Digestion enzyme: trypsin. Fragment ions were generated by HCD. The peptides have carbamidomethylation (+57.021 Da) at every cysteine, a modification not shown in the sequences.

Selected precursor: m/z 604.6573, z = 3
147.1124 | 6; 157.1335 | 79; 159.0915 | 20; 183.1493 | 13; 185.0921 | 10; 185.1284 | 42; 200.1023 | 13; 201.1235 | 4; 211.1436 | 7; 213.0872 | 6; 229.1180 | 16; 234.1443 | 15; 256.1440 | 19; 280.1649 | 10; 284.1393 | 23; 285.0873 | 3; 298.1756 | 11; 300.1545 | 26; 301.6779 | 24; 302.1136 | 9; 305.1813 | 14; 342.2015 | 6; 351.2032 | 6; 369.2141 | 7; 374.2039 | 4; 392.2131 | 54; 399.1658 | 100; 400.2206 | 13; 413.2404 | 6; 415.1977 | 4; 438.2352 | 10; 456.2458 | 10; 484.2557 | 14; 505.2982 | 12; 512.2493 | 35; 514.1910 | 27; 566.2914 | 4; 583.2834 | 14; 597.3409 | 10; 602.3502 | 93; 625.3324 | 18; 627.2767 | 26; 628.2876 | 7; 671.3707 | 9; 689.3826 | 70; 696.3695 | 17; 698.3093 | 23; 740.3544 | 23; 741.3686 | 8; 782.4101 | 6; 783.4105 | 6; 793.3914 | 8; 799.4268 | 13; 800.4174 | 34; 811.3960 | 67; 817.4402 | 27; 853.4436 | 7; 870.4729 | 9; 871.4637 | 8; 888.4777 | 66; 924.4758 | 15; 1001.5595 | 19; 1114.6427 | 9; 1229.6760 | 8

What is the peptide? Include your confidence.
* ALDPWDLLAQSPISASK: 99%

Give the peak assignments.
399.1658 is int DPW, 602.3502 is y6, 157.1335 is a2, 689.3826 is y7, 811.3960 is b7, 888.4777 is y9, 392.2131 is y4, 185.1284 is b2, 512.2493 is int LDPW, 800.4174 is y8-NH3, 817.4402 is y8, 514.1910 is int DPWD, 300.1545 is b3, 301.6779 is y6^2+, 284.1393 is int PW, 698.3093 is b6, 159.0915 is W immonium, 256.1440 is int PW-CO, 1001.5595 is y10, 625.3324 is int PWDLL, 696.3695 is int PWDLLA, 229.1180 is int LD, 234.1443 is y2, 924.4758 is b8, 583.2834 is b5, 305.1813 is y3, 183.1493 is int PI-CO, 400.2206 is y8-H2O^2+, 799.4268 is y8-H2O, 200.1023 is int AQ, 505.2982 is y5, 298.1756 is int SPI, 280.1649 is int SPI-H2O, 456.2458 is int PISAS, 185.0921 is int SP, 870.4729 is y9-H2O, 671.3707 is y7-H2O, 1114.6427 is y11, 302.1136 is int WD, 793.3914 is b7-H2O, 1229.6760 is y12, 211.1436 is int PI, 369.2141 is int PISA, 413.2404 is int DLLA, 342.2015 is int DLL, 213.0872 is int DP, 147.1124 is y1, 374.2039 is y4-H2O, 201.1235 is int IS, 415.1977 is int WDL

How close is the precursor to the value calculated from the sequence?
We calculate m/z 604.6561, so the error is +2.0 ppm.